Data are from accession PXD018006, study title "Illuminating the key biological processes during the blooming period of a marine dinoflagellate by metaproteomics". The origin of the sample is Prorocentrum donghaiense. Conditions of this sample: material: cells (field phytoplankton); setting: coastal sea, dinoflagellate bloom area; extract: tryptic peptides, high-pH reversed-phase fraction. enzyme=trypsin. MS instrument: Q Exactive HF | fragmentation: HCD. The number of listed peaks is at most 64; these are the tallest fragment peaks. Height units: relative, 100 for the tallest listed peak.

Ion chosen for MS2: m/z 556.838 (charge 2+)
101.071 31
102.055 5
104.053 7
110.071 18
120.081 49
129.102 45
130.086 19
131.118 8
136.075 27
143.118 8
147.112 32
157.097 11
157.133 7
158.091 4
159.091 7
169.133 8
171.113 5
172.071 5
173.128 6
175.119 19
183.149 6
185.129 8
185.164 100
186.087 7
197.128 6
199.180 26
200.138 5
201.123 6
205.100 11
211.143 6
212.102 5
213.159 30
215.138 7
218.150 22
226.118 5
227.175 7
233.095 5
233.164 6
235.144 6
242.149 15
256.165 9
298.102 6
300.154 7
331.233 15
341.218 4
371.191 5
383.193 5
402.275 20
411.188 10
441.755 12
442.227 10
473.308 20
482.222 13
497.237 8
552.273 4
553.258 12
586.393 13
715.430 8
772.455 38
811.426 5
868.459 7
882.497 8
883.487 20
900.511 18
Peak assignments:
m/z 101.071: imm Q
m/z 102.055: imm E
m/z 129.102: y(1)-H2O
m/z 130.086: y(1)-NH3
m/z 147.112: y(1)
m/z 157.133: internal-LA-CO
m/z 158.091: internal-QG-CO
m/z 185.129: internal-LA
m/z 185.164: a(2)
m/z 186.087: internal-QG
m/z 200.138: y(2)-H2O
m/z 201.123: y(2)-NH3
m/z 213.159: b(2)
m/z 218.150: y(2)
m/z 242.149: internal-LQ
m/z 256.165: internal-LAA
m/z 300.154: internal-GEL
m/z 331.233: y(3)
m/z 341.218: b(3)
m/z 371.191: internal-GELA
m/z 402.275: y(4)
m/z 441.755: y(9)-H2O(2+)
m/z 473.308: y(5)
m/z 586.393: y(6)
m/z 715.430: y(7)
m/z 772.455: y(8)
m/z 882.497: y(9)-H2O
m/z 883.487: y(9)-NH3
m/z 900.511: y(9)
Ranked matches:
  VLQGELAALAK: almost certain
Modified residues: none
Elemental formula: C50H89N13O15
Theoretical neutral mass: 1111.6601 Da
Explained intensity: 60%
Bond coverage: 9 of 10
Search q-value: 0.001
Stretches of unproven order: V1-L2